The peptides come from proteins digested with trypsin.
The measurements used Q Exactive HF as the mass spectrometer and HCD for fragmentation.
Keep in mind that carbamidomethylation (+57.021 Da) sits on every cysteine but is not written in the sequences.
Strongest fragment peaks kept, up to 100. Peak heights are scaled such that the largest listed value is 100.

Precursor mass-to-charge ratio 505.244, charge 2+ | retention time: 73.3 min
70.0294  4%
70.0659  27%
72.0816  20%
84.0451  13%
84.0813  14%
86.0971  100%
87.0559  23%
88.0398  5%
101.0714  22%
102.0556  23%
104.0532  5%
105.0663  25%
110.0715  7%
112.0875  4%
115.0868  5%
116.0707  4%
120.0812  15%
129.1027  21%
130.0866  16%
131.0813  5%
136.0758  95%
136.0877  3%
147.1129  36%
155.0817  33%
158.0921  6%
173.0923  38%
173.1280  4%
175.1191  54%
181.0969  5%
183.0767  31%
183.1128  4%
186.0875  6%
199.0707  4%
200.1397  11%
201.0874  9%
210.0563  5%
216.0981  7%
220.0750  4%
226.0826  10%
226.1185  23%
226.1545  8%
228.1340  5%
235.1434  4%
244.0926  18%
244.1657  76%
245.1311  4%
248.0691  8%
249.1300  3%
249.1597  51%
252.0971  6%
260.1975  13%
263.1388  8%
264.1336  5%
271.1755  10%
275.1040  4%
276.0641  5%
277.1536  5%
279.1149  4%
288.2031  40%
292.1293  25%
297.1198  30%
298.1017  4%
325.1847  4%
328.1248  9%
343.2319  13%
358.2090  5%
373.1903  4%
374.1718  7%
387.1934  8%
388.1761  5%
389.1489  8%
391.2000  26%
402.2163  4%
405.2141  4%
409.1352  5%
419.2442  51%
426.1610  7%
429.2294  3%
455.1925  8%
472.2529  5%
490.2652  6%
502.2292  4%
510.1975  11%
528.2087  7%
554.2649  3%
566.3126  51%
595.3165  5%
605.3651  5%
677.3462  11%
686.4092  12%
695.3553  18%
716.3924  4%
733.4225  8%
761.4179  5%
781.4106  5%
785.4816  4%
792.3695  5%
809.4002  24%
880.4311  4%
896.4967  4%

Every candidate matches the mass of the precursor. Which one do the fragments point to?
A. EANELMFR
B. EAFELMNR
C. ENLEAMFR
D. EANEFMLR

D, that is, EANEFMLR. Matching the b and y ions to the spectrum gives 6 for A, 4 for B, 3 for C and 8 for D.

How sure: 0.99
Explained peaks:
86.0971	immonium L/I
175.1191	y1
566.3126	y4
419.2442	y3
288.2031	y2
173.0923	a2
183.0767	b2-H2O
297.1198	b3-H2O
809.4002	y6
102.0556	a1
87.0559	immonium N
695.3553	y5
120.0812	immonium F
84.0451	immonium E-H2O
677.3462	y5-H2O
271.1755	y2-NH3
201.0874	b2
426.1610	b4-H2O
158.0921	y1-NH3
104.0532	immonium M
792.3695	y6-NH3
880.4311	y7
402.2163	y3-NH3
112.0875	immonium R-NH3
298.1017	b3-NH3